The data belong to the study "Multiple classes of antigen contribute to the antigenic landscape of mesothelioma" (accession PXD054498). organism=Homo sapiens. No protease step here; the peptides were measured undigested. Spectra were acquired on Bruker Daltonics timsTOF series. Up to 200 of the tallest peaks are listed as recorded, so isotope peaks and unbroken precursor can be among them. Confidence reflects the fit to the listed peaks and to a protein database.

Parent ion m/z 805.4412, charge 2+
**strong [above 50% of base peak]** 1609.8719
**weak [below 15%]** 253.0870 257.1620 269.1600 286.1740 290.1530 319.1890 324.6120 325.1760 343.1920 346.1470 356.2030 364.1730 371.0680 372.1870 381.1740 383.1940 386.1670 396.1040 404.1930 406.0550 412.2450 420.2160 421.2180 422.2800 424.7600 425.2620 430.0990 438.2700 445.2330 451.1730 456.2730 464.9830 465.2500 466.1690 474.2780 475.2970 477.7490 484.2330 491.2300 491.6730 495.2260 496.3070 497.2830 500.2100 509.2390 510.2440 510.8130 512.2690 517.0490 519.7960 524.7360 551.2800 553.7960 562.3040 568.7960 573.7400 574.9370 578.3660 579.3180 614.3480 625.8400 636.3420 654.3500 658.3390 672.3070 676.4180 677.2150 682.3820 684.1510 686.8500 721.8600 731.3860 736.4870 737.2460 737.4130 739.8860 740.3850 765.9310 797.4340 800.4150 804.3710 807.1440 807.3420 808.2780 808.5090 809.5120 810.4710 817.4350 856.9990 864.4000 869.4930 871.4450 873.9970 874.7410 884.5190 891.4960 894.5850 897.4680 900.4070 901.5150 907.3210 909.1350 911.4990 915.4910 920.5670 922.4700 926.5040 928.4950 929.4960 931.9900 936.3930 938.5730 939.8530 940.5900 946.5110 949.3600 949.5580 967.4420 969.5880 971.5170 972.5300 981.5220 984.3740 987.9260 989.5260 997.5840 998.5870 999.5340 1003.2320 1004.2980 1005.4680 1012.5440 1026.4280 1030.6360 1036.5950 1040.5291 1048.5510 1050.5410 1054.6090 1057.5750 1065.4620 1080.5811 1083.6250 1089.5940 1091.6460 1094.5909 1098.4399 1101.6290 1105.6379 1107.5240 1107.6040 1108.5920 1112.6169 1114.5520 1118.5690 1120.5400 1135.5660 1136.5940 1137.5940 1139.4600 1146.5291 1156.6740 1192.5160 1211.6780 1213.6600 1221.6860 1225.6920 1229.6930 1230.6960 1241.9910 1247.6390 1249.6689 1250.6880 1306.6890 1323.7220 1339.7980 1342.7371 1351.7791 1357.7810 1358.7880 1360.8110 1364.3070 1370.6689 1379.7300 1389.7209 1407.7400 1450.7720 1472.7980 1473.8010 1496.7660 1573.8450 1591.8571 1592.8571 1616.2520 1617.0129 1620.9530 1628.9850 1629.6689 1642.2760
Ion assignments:
474.2780 → y5
682.3820 → y7 +AH
810.4710 → y8 +K
938.5730 → y9 +K
1101.6290 → y10 +Y
1229.6930 → y11 +Q
1357.7810 → y12 +K
1472.7980 → y13 +D
253.0870 → b2 +HD
381.1740 → b3 +K
509.2390 → b4 +Q
672.3070 → b5 +Y
800.4150 → b6 +K
928.4950 → b7 +K
999.5340 → b8 +A
1136.5940 → b9 +H
568.7960 → b9 2+
1249.6689 → b10 +L
1306.6890 → b11 +G
1407.7400 → b12 +T
739.8860 → b13 2+ +A
286.1740 → y3-H2O
343.1920 → y4-H2O
456.2730 → y5-H2O
920.5670 → y9-H2O
1083.6250 → y10-H2O
1211.6780 → y11-H2O
1339.7980 → y12-H2O
491.2300 → b4-H2O
981.5220 → b8-H2O
1118.5690 → b9-H2O
1389.7209 → b12-H2O
731.3860 → b13-NH3 2+
1108.5920 → a9
1221.6860 → a10
1379.7300 → a12
1609.8719 → p
510.2440 → b4 isotope
740.3850 → b13 2+ isotope
929.4960 → b7 isotope
1137.5940 → b9 isotope
1230.6960 → y11 isotope
1250.6880 → b10 isotope
1358.7880 → y12 isotope
1473.8010 → y13 isotope
Rank 1: HDKQYKKAHLGTAL
ID confidence: high
PTMs: none
Formula: C72H116N22O20
Source protein: Small ribosomal subunit protein uS12 (RPS23, P62266)
Position in protein: 23-36
Taxon: Homo sapiens
Precursor neutral mass: 1608.868 Da
Residues the ladder does not order: none